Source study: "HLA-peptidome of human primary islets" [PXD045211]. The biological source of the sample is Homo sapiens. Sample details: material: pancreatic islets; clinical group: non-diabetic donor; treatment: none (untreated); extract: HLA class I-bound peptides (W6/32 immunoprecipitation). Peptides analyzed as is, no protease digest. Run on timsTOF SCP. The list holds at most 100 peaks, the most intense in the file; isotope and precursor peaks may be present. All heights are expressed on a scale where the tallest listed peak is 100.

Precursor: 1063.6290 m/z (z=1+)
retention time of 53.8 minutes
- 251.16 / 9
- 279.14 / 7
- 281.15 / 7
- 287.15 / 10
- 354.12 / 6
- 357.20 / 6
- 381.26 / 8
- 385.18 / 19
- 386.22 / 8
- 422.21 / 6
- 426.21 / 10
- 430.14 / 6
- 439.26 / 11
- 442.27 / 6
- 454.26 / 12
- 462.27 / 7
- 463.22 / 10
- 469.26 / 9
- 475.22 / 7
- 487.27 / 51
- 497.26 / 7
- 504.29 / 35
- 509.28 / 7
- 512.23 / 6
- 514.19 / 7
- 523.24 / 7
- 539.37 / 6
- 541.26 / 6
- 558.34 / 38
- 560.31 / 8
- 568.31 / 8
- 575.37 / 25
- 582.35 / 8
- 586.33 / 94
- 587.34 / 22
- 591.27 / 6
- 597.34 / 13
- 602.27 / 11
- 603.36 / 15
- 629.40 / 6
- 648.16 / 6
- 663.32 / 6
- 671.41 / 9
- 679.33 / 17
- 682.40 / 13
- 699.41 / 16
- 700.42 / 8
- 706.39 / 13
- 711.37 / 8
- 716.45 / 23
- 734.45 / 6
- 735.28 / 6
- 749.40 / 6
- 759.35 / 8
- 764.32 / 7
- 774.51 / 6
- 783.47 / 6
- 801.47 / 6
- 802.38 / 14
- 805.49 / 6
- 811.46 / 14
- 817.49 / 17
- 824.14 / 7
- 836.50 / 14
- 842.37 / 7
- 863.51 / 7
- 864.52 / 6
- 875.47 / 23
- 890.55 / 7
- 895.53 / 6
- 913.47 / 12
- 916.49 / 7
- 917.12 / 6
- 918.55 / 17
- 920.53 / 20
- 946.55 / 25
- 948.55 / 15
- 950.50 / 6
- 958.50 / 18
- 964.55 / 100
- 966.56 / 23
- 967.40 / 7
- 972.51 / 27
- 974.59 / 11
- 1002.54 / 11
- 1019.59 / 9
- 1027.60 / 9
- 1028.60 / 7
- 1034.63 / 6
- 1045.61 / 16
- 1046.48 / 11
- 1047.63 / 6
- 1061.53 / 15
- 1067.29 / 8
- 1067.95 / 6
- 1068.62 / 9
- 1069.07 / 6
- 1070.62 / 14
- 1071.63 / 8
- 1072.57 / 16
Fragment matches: b5-NH3 = 586.33, b4-NH3 = 487.27, b4 = 504.29, a5 = 575.37, b8 = 946.55, b6 = 716.45, b5-NH3 isotope = 587.34, a8 = 918.55, b7 = 817.49, precursor-H2O = 1045.61, b6-NH3 = 699.41, b5 = 603.36, b6-NH3 isotope = 700.42, y5 = 560.31, y7 = 863.51, y7 isotope = 864.52
Best match: SLFRVITEV (prob. 99%)
Calculated monoisotopic mass: 1062.6073 Da; Error: +13.5 ppm; Intensity explained: 30%; Bond coverage: 6 of 8; Protein's organism: Homo sapiens; Measured neutral mass: 1062.622 Da; Order not shown by the fragments: S1-L2, F3-R4